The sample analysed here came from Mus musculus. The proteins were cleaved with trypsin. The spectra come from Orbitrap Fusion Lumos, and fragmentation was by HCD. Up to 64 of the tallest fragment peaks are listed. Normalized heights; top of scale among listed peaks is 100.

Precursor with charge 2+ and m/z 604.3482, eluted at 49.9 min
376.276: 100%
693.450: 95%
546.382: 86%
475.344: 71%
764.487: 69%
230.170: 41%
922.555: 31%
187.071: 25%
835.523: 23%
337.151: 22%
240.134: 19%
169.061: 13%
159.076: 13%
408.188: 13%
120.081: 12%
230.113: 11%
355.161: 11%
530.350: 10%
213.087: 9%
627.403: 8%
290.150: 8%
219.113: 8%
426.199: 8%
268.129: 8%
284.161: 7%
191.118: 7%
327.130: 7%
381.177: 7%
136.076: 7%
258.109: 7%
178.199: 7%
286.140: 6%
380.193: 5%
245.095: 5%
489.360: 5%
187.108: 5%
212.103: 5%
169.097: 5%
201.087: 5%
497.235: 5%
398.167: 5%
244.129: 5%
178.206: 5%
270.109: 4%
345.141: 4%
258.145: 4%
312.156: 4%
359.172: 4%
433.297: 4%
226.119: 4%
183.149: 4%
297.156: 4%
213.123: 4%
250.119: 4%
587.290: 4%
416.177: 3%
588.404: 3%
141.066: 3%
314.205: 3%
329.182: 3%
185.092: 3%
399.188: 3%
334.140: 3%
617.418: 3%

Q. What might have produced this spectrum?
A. EGVSAAFAVK(tmt) - 0.99

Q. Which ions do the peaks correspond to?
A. y1 at 376.276; y2 at 475.344; y3 at 546.382; y4 at 693.450; y5 at 764.487; y6 at 835.523; y7 at 922.555; b2 at 187.071; b3 at 286.140; b2-H2O at 169.061; b3-H2O at 268.129; b4-H2O at 355.161; b5-H2O at 426.199; b6-H2O at 497.235; a2 at 159.076; a3 at 258.145; internal VS-H2O at 169.097; internal VS at 187.108; internal AF-CO at 191.118; internal SAA-H2O at 212.103; internal AF at 219.113; internal GVS-H2O at 226.119; internal SAA at 230.113; internal GVS at 244.129; internal AAF at 290.150; internal VSAA at 329.182; immonium F at 120.081; intact tag at 230.170